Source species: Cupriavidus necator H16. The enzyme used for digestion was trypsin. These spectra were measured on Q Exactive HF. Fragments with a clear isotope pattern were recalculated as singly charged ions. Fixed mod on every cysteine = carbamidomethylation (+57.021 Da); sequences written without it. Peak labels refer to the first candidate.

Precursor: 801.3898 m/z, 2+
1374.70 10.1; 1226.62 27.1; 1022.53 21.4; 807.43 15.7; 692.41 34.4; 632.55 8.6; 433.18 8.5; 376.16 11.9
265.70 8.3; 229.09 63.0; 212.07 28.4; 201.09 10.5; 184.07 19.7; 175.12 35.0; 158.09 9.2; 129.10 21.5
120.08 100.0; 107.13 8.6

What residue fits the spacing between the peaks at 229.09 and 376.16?
gap=147.07; residue=phenylalanine (F); residue mass=147.07

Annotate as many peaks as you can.
120.08: immonium F; 158.09: y1-NH3; 175.12: y1; 212.07: b2-NH3; 229.09: b2; 376.16: b3; 433.18: b4; 692.41: y6; 807.43: y7; 1022.53: y10; 1226.62: y12

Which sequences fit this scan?
#1 NNFGFGGTN(+0.98)GTLVFR (secure, 98%)

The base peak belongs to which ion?
The ion immonium F gives the peak at m/z 120.08; it corresponds to the immonium ion of phenylalanine.